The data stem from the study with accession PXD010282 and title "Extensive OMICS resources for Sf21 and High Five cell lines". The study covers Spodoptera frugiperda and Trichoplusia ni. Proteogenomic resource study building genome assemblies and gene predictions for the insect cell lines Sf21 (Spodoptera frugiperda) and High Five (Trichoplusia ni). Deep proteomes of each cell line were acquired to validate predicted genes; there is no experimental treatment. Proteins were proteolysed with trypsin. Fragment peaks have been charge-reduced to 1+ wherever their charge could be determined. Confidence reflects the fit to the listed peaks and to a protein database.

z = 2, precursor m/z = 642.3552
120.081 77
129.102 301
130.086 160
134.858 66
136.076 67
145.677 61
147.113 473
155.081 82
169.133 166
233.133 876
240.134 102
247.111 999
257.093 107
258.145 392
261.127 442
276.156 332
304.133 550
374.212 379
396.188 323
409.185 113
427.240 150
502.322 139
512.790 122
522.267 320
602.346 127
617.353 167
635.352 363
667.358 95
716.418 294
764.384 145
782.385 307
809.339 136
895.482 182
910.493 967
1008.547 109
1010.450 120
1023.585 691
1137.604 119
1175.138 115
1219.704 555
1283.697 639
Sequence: M[Oxidation]LLGHVDLIEK (very strong, 99%)
Elemental formula: C57H98N14O17S
Calculated mass: 1282.6955 Da
Precursor error: +0.3 ppm
Matched intensity: 63%
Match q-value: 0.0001
Fragment ions: 147.113 = y1; 276.156 = y2; 502.322 = y4; 617.353 = y5; 716.418 = y6; 427.240 = y7(2+); 910.493 = y8; 1023.585 = y9; 261.127 = b2; 374.212 = b3; 667.358 = b6; 782.385 = b7; 895.482 = b8; 1008.547 = b9; 1137.604 = b10; 129.102 = y1-18; 130.086 = y1-17; 258.145 = y2-18; 764.384 = b7-18; 233.133 = a2; 1283.697 = p; 409.185 = int(GHVD)